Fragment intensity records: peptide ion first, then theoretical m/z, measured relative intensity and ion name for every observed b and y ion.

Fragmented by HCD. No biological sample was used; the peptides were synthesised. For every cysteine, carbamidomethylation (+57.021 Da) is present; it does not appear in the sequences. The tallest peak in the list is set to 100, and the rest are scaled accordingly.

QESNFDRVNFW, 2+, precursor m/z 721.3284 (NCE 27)
1313.591 11 (y10)
1237.560 22 (b10)
1184.548 100 (y9)
1097.516 25 (y8)
1090.491 39 (b9)
983.473 31 (y7)
976.448 22 (b8)
877.380 6 (b7)
836.405 38 (y6)
619.283 21 (b10²⁺)
545.749 25 (b9²⁺)
488.728 3 (b8²⁺)
466.208 8 (y3)
361.193 2 (y5²⁺)
352.166 70 (y2)
345.140 7 (b3)
258.108 37 (b2)
205.097 76 (y1)

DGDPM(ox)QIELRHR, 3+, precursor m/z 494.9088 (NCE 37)
951.548 3 (y7)
823.490 7 (y6)
710.406 7 (y5)
598.322 83 (y9²⁺)
581.363 14 (y4)
549.795 52 (y8²⁺)
476.278 100 (y7²⁺)
412.248 24 (y6²⁺)
355.706 14 (y5²⁺)
312.178 24 (y2)
291.185 59 (y4²⁺)
288.083 31 (b3)
175.119 86 (y1)
173.056 86 (b2)

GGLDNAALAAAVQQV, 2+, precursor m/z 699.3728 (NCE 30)
1152.601 6 (b13)
1024.542 11 (b12)
925.474 33 (b11)
854.437 21 (b10)
783.400 20 (b9)
712.362 14 (b8)
686.383 12 (y7)
615.346 10 (y6)
599.278 13 (b7)
544.309 10 (y5)
528.241 13 (b6)
473.272 11 (y4)
374.203 34 (y3)
343.161 13 (b4)
246.145 67 (y2)
228.134 100 (b3)
118.086 11 (y1)

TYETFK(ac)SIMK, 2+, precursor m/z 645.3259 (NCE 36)
1188.597 4 (y9)
1025.534 87 (y8)
896.491 80 (y7)
795.443 49 (y6)
648.375 58 (y5)
495.209 2 (b4)
478.269 82 (y4)
398.225 4 (y6²⁺)
394.161 18 (b3)
391.237 25 (y3)
278.153 50 (y2)
265.118 100 (b2)
147.113 32 (y1)